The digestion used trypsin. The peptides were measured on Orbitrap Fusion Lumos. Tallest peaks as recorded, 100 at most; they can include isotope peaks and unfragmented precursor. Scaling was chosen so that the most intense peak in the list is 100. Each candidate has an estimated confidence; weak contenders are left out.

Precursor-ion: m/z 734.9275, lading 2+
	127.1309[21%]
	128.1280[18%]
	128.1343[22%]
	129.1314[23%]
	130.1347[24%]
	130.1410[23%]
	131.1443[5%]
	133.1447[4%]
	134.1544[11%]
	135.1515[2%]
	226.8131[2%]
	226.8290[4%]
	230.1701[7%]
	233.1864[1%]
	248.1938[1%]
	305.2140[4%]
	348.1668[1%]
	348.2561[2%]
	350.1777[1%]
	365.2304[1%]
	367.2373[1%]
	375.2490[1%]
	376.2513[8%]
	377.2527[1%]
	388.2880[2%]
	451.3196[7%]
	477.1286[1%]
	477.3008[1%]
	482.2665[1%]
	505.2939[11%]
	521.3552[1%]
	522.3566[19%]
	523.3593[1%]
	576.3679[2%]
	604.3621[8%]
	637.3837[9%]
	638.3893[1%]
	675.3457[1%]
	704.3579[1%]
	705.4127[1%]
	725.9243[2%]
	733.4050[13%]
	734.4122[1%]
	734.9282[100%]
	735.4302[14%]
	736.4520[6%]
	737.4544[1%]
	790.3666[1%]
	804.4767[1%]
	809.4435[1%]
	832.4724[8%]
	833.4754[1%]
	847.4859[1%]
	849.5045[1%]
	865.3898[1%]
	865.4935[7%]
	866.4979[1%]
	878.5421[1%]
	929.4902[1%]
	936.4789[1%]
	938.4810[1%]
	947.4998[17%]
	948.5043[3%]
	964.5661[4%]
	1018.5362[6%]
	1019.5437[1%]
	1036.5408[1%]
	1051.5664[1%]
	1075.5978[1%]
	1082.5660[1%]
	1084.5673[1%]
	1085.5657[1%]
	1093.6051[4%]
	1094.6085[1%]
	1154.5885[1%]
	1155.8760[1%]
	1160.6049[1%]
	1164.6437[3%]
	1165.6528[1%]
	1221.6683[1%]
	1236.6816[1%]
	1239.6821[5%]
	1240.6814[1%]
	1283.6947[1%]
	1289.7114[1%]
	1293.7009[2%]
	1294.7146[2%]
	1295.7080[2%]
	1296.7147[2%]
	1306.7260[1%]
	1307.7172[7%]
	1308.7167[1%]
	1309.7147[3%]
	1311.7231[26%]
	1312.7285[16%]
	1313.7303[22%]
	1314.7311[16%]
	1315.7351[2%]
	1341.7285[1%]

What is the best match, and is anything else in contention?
{"[+304.2071]-AEVEVDAK[+304.2071]": 0.99}

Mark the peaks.
127.1309  tag reporter
128.1280  tag reporter
128.1343  tag reporter
129.1314  tag reporter
130.1347  tag reporter
130.1410  tag reporter
131.1443  tag reporter
133.1447  tag reporter
134.1544  tag reporter
135.1515  tag reporter
305.2140  cleaved tag
348.2561  a(1)
376.2513  b(1)
377.2527  b(1) isotope
451.3196  y(1)
477.3008  a(2)
505.2939  b(2)
522.3566  y(2)
523.3593  y(2) isotope
576.3679  a(3)
604.3621  b(3)
637.3837  y(3)
638.3893  y(3) isotope
725.9243  parent-H2O++
734.9282  parent++
735.4302  parent++ isotope
804.4767  a(5)
832.4724  b(5)
833.4754  b(5) isotope
847.4859  y(5)-H2O
865.4935  y(5)
866.4979  y(5) isotope
929.4902  b(6)-H2O
947.4998  b(6)
948.5043  b(6) isotope
964.5661  y(6)
1018.5362  b(7)
1019.5437  b(7) isotope
1075.5978  y(7)-H2O
1093.6051  y(7)
1094.6085  y(7) isotope

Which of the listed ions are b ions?
b1, b2, b3, b5, b6 and b7.